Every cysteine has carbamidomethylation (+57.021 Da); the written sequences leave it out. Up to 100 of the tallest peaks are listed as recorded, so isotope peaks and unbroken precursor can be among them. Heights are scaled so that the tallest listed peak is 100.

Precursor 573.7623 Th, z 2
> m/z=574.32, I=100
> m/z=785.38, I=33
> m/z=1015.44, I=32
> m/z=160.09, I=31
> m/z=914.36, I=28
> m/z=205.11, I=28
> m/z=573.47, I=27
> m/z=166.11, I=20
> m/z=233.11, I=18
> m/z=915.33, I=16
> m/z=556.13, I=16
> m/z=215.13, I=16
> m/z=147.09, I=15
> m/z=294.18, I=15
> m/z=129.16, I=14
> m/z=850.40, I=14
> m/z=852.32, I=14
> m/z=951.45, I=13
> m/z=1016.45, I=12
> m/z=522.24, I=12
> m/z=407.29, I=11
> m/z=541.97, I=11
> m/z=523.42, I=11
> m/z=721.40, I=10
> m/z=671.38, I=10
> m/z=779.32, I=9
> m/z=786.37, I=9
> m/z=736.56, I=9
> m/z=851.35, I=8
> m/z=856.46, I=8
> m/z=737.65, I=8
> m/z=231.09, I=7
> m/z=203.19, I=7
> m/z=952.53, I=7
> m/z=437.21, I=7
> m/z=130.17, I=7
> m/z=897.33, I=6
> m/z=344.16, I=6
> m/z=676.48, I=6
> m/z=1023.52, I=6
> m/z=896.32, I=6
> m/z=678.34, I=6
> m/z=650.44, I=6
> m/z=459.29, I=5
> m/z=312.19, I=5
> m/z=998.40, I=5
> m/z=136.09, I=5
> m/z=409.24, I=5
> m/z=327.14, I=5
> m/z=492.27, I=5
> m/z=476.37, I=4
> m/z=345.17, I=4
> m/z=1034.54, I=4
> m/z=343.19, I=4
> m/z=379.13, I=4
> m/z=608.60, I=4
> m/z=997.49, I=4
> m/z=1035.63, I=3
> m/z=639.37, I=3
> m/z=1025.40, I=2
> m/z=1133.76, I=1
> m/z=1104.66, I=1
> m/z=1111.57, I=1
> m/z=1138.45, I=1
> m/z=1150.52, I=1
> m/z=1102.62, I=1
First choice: MTENTYLM(ox)K
Probability: 99%
Error: +0.3 ppm
Share of listed intensity explained: 38%
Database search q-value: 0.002
Precursor neutral mass: 1145.510 Da
Cleavage: one end was not made by the enzyme
Ions assigned: y1-H2O 129.16 | imm(Y) 136.09 | y1 147.09 | a2 205.11 | b2-H2O 215.13 | b2 233.11 | y2 294.18 | b3-H2O 344.16 | y3 407.29 | y5 671.38 | y6 785.38 | y6 13C 786.37 | y7 914.36 | y7 13C 915.33 | y8-H2O 997.49 | y8-NH3 998.40 | y8 1015.44 | y8 13C 1016.45

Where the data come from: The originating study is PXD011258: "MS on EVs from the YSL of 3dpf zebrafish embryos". Material from Danio rerio was analysed. The digestion used trypsin. Fragmentation was carried out by HCD, with LTQ Orbitrap as the instrument. Fragments were measured at unit resolution, so match them within 0.5 m/z.